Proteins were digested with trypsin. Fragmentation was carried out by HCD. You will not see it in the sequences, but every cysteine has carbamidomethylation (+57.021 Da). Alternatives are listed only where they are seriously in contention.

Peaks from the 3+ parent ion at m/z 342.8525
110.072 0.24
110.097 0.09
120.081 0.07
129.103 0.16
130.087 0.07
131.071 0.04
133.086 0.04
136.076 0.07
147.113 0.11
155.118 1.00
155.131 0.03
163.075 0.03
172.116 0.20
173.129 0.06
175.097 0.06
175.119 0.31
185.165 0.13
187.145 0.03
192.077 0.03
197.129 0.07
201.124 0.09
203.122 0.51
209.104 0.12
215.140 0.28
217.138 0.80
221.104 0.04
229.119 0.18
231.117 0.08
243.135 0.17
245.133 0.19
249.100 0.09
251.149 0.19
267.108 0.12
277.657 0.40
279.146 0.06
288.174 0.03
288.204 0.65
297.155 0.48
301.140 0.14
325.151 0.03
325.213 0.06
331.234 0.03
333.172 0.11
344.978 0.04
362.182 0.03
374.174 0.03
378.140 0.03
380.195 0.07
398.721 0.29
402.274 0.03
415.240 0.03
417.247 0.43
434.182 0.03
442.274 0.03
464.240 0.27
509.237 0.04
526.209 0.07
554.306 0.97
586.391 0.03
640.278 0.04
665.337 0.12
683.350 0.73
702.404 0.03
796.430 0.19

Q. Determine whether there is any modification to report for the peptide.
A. Yes, it carries deamidation on Q4.

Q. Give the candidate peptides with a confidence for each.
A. {"VMLQ[+0.9840]HELR": "99%"}

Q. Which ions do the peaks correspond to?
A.
mz,ion
110.072,H immonium
175.119,y1
203.122,a2
215.140,int LQ[+0.9840]-CO
217.138,int ML-CO
231.117,b2
243.135,int LQ[+0.9840]
245.133,int ML
267.108,int Q[+0.9840]H
277.657,y4²⁺
288.204,y2
333.172,y5-H2O²⁺
374.174,int MLQ[+0.9840]
380.195,int LQ[+0.9840]H
398.721,y6²⁺
417.247,y3
464.240,y7²⁺
509.237,int LQ[+0.9840]HE
554.306,y4
665.337,y5-H2O
683.350,y5
796.430,y6

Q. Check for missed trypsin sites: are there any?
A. It has none.

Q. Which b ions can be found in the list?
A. b2.